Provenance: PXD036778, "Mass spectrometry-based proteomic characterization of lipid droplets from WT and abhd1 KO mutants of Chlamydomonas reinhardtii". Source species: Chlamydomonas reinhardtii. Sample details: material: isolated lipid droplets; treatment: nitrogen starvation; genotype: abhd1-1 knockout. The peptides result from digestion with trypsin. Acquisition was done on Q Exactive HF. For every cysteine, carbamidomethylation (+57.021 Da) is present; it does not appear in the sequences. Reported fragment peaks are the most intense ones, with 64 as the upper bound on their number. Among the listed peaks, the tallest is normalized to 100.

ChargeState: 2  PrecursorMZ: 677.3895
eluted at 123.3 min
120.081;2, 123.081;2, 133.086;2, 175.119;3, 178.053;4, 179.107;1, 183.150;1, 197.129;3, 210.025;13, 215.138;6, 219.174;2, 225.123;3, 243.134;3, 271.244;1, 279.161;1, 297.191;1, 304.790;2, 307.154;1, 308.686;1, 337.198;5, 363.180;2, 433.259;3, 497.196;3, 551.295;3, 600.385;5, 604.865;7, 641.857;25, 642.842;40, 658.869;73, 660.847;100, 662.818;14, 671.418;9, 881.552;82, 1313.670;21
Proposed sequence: ELETPLAQALLR
Certainty: 90%
Lower-ranked matches: none found
Chemical formula: C60H104N16O19
Monoisotopic mass: 1352.7664 Da
Share of listed intensity explained: 25%
Cleavages seen: 5 of 11
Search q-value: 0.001
Organism: Chlamydomonas reinhardtii
Stretches of unproven order: E1-L2, E3-T4, P5-L6, Q8-L11
Peak labels: [(175.119, "y1"), (215.138, "a2"), (225.123, "b2-H2O"), (243.134, "b2"), (600.385, "y5"), (671.418, "y6"), (881.552, "y8")]